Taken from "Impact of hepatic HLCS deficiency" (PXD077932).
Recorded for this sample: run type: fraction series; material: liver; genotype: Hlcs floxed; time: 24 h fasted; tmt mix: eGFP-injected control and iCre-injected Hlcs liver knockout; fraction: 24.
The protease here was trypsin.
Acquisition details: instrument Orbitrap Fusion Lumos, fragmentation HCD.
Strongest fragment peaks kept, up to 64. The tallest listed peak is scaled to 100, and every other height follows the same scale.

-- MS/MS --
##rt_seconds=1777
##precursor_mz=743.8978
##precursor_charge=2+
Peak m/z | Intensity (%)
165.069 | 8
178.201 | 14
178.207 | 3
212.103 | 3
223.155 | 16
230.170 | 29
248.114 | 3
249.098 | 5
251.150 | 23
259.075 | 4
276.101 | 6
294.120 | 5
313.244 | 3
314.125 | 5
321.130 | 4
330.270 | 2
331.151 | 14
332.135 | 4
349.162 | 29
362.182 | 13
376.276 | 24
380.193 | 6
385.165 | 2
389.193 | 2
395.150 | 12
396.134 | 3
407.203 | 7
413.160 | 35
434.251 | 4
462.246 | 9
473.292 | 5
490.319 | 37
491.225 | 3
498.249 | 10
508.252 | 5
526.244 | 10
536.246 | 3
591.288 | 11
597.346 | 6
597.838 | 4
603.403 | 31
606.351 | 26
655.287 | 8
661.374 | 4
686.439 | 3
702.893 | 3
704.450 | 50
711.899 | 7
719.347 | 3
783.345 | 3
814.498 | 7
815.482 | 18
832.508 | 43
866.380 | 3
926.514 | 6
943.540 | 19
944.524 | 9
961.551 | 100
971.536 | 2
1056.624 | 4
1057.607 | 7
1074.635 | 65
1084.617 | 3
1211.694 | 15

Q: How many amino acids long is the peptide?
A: Length: 10 residues.

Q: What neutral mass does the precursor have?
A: Computed: 1485.781 Da. Method: (m/z − 1.00728) × 2.

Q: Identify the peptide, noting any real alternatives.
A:
- M[+15.9949]QHLEQTLNK[+229.1629] | firm

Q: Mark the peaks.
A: 961.551: y6+, 1074.635: y7+, 704.450: y4+, 832.508: y5+, 490.319: y2+, 413.160: b3+, 603.403: y3+, 230.170: intact tag, 349.162: b3-CH4SO+, 606.351: y8++, 376.276: y1+, 251.150: internal HL, 943.540: y6-H2O+, 815.482: y5-NH3+, 223.155: internal HL-CO, 1211.694: y8+, 362.182: internal HLE-H2O, 395.150: b3-H2O+, 591.288: b5-CH4SO+, 498.249: a4+, 526.244: b4+, 944.524: y6-NH3+, 462.246: b4-CH4SO+, 655.287: b5+, 711.899: p-CH4SO++, 1057.607: y7-NH3+, 814.498: y5-H2O+, 380.193: internal HLE, 597.346: y8-H2O++, 276.101: b2+, 473.292: y2-NH3+, 508.252: internal QHLE, 1056.624: y7-H2O+, 597.838: y8-NH3++, 661.374: y9-H2O++, 259.075: b2-NH3+, 719.347: b6-CH4SO+, 783.345: b6+, 212.103: b2-CH4SO+, 396.134: b3-NH3+, 866.380: b7-H2O+, 686.439: y4-H2O+, 385.165: a3+

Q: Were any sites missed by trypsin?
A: No.

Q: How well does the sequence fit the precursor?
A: Referenced to the computed m/z of 743.8979, the error is -0.1 ppm.

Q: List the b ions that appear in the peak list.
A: b2, b3, b4, b5 and b6.